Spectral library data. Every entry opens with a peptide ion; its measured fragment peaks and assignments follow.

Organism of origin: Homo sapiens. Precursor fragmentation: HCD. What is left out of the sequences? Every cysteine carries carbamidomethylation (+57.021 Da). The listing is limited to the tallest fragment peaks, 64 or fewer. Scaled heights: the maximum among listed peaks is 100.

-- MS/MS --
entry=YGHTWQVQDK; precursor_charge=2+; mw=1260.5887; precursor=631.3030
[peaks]
110.072; 81 (imm(H))
117.625; 5
129.103; 33 (y1-H2O)
130.087; 11 (y1-NH3)
136.076; 15 (imm(Y))
147.113; 39 (y1)
164.496; 6
176.572; 5
195.088; 10 (internal GH)
201.125; 7
228.137; 6 (internal QV)
239.114; 9 (internal HT)
244.131; 6 (y2-H2O)
262.141; 53 (y2)
263.394; 6
294.955; 7
340.142; 10 (b3-H2O)
358.153; 57 (b3)
372.188; 10 (y3-H2O)
373.172; 17 (y3-NH3)
376.900; 38
390.199; 32 (y3)
437.212; 8
447.839; 31
452.248; 9
452.300; 11
459.198; 26 (b4)
460.207; 12
489.269; 36 (y4)
512.255; 85 (y8-H2O(2+))
521.262; 92 (y8(2+))
532.248; 7
540.770; 16 (y9-H2O(2+))
549.773; 34 (y9(2+))
600.293; 9
605.800; 10
617.329; 32 (y5)
622.299; 87 (p-H2O(2+))
627.273; 13 (b5-H2O)
634.302; 14
645.281; 11 (b5)
755.339; 11
773.336; 37 (b6)
803.407; 62 (y6)
820.358; 30
872.409; 27 (b7)
904.456; 100 (y7)
906.449; 10
949.409; 11
1115.488; 12 (b9)
Reliability: 99%

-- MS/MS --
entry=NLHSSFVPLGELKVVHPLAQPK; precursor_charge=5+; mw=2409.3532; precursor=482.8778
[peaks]
169.132; 6
171.112; 5 (internal LG)
175.118; 13
183.112; 17
183.148; 100 (internal PL-CO)
188.493; 6
201.122; 38
211.143; 40 (internal PL)
225.095; 10 (internal HS)
226.153; 7 (y2-H2O)
227.138; 7 (y2-NH3)
242.183; 12 (internal LK)
244.164; 54 (y2)
256.162; 7
261.026; 6
274.186; 8
279.718; 7
300.154; 9 (internal LGE)
317.568; 7
325.180; 7
327.199; 60 (y6(2+))
329.670; 8
336.200; 9 (internal VVH)
347.181; 10 (b3-H2O)
365.191; 30 (b3)
387.269; 8
397.205; 12 (internal PLGE)
410.238; 10 (internal PLAQ)
423.159; 13
426.234; 13 (y4-NH3)
443.260; 9 (y4)
462.244; 52
486.336; 37
487.290; 13
503.232; 14
521.242; 42 (b5-H2O)
539.248; 15 (b5)
542.660; 56 (y15(3+))
556.344; 9 (y5)
575.328; 51
615.383; 12 (y11(2+))
653.397; 93 (y6)
668.313; 66 (b6-H2O)
686.322; 58 (b6)
708.415; 66 (y13(2+))
735.451; 12
756.332; 17
763.441; 38
764.962; 17 (y14(2+))
765.460; 33
790.454; 15 (y7)
870.051; 10
876.521; 12
889.511; 17 (y8)
903.502; 11
973.573; 13
988.595; 16 (y9)
Reliability: 99%

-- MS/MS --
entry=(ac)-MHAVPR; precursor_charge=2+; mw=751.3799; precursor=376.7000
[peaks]
110.073; 67 (imm(H))
115.088; 1
136.077; 1
140.083; 2
146.065; 4 (a1)
149.025; 1
158.094; 3 (y1-NH3)
169.135; 1
175.099; 1
175.121; 17 (y1)
181.110; 6 (internal HA-CO)
194.117; 1
209.106; 15 (internal HA)
212.142; 2
213.125; 1
213.995; 1
219.126; 1
254.163; 1 (y2-H2O)
255.148; 24 (y2-NH3)
265.114; 3
272.175; 21 (y2)
274.016; 1
284.012; 12
290.175; 56 (y5(2+))
293.109; 6 (b2-H2O)
302.177; 1
308.175; 5 (internal HAV)
311.120; 17 (b2)
313.028; 3
334.959; 2
335.222; 1
338.174; 1
367.695; 4 (p-H2O(2+))
371.244; 25 (y3)
382.159; 7 (b3)
442.282; 100 (y4)
452.267; 1
579.343; 17 (y5)
Reliability: 99%

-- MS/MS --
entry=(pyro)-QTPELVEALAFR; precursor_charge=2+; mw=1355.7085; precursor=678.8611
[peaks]
120.081; 2 (imm(F))
140.071; 1
158.092; 1 (y1-NH3)
175.119; 13 (y1)
185.165; 3 (internal LV-CO)
199.108; 17 (internal TP)
213.160; 2 (internal LV)
227.102; 74 (internal PE)
244.129; 1
264.134; 2
292.129; 8 (b3-H2O)
294.180; 3
300.155; 2 (internal VEA)
305.160; 3 (y2-NH3)
310.139; 16 (b3)
312.190; 5
314.169; 2 (internal EAL)
322.187; 11 (y2)
340.186; 33 (internal PEL)
342.199; 1 (internal ELV)
376.199; 3 (y3-NH3)
393.223; 18 (y3)
411.188; 7 (a4)
411.260; 4
421.172; 4 (b4-H2O)
439.182; 61 (b4)
439.253; 6 (internal PELV)
506.312; 13 (y4)
524.270; 5 (a5)
534.254; 3 (b5-H2O)
552.266; 21 (b5)
563.816; 5 (y10-H2O(2+))
568.299; 3 (internal PELVE)
572.821; 16 (y10(2+))
577.345; 30 (y5)
639.335; 2 (internal PELVEA)
651.333; 8 (b6)
688.380; 4 (y6-H2O)
689.375; 2
706.387; 100 (y6)
780.367; 3
805.455; 67 (y7)
918.540; 32 (y8)
1029.567; 3 (y9-H2O)
1047.583; 12 (y9)
1144.629; 1 (y10)
Reliability: 99%

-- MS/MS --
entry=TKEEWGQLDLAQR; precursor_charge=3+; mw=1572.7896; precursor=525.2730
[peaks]
129.066; 3
129.103; 15
130.066; 6
159.092; 14 (imm(W))
175.120; 10 (y1)
186.088; 12 (internal GQ)
187.145; 6
199.181; 6
201.124; 8 (internal LD-CO)
212.140; 4 (b2-H2O)
215.140; 3
227.176; 5
229.119; 12 (internal LD)
230.150; 14 (b2)
244.154; 5 (y4(2+))
255.020; 10
301.667; 3 (y5(2+))
303.179; 15 (y2)
323.665; 4
358.210; 11 (y6(2+))
359.193; 4 (b3)
366.174; 7 (b6(2+))
372.169; 5 (internal WGQ)
374.216; 61 (y3)
374.686; 15
375.225; 10
413.231; 9 (y7-H2O(2+))
416.203; 6
421.198; 5 (b7-H2O(2+))
421.692; 4 (b7-NH3(2+))
430.201; 18 (b7(2+))
442.235; 4 (y8-NH3(2+))
454.976; 3
455.968; 6
464.235; 7
470.227; 3 (b4-H2O)
472.748; 9
478.976; 5
486.743; 7 (b8(2+))
487.301; 52 (y4)
488.236; 9 (b4)
496.995; 13
517.287; 10
519.604; 7
543.793; 4 (y9(2+))
544.255; 9 (b9(2+))
587.304; 3
602.329; 100 (y5)
656.307; 3 (b5-H2O)
662.368; 4
673.320; 3
674.317; 15 (b5)
680.357; 7
715.412; 51 (y6)
731.339; 9 (b6)
748.365; 5
825.434; 12
841.386; 3 (b7-H2O)
842.377; 7 (b7-NH3)
859.397; 36 (b7)
900.491; 3 (y8)
938.485; 4
972.480; 4 (b8)
1087.511; 11 (b9)
Reliability: 99%

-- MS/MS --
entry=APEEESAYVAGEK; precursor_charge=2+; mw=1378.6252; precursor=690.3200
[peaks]
110.072; 44
120.235; 4
129.103; 16 (y1-H2O)
130.050; 28
136.076; 16 (imm(Y))
141.103; 50 (a2)
141.112; 5
147.113; 15 (y1)
167.081; 11
169.062; 5
169.098; 31 (b2)
175.121; 8
181.061; 15
181.109; 7
185.056; 9
195.077; 14
199.072; 10 (internal ES-H2O)
199.109; 37 (internal PE-CO)
201.124; 15
213.087; 13
217.083; 17 (internal ES)
227.067; 12
227.104; 64 (internal PE)
231.098; 8 (internal EE-CO)
241.083; 100 (internal EE-H2O)
242.918; 6
244.093; 8
245.078; 34
253.094; 47
258.145; 6 (y2-H2O)
259.093; 48 (internal EE)
280.128; 7 (b3-H2O)
284.960; 6
286.151; 7
289.489; 6
298.142; 14 (b3)
333.178; 37 (y3)
352.114; 15
356.147; 33 (internal PEE)
366.176; 9
370.128; 7
404.216; 80 (y4)
457.212; 9
485.190; 17 (internal PEEE)
489.238; 9
496.183; 52
503.283; 40 (y5)
506.844; 7
546.514; 8
562.215; 8
609.266; 12
643.257; 8 (b6)
654.807; 45 (y12(2+))
666.351; 33 (y6)
683.389; 11
737.385; 33 (y7)
740.253; 12
824.420; 72 (y8)
953.462; 52 (y9)
1064.508; 9
1070.519; 10
1082.505; 70 (y10)
1193.540; 26 (y11-H2O)
1211.540; 54 (y11)
Reliability: 99%